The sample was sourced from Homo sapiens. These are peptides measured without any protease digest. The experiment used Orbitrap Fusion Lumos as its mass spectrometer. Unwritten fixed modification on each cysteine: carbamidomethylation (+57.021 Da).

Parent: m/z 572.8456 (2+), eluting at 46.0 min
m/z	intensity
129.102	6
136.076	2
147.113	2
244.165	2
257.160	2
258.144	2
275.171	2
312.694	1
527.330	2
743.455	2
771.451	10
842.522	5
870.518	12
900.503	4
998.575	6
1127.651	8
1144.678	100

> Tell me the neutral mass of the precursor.
The calculation (m/z − 1.00728) × 2 returns 1143.677 Da.

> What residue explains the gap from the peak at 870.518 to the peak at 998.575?
They sit 128.057 apart, and that matches glutamine (Q) (residue mass 128.059).

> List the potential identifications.
  RILSGPFVQK (prob. 95%)

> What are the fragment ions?
  129.102 y1-H2O
  147.113 y1
  257.160 y2-H2O
  258.144 y2-NH3
  275.171 y2
  312.694 b6²⁺
  527.330 b5
  743.455 a7
  771.451 b7
  842.522 a8
  870.518 b8
  998.575 b9
  1144.678 precursor

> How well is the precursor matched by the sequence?
Calculated m/z: 572.8455; error: +0.2 ppm.

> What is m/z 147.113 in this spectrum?
It is y1 at m/z 147.113: the last residue (K), charge 1+.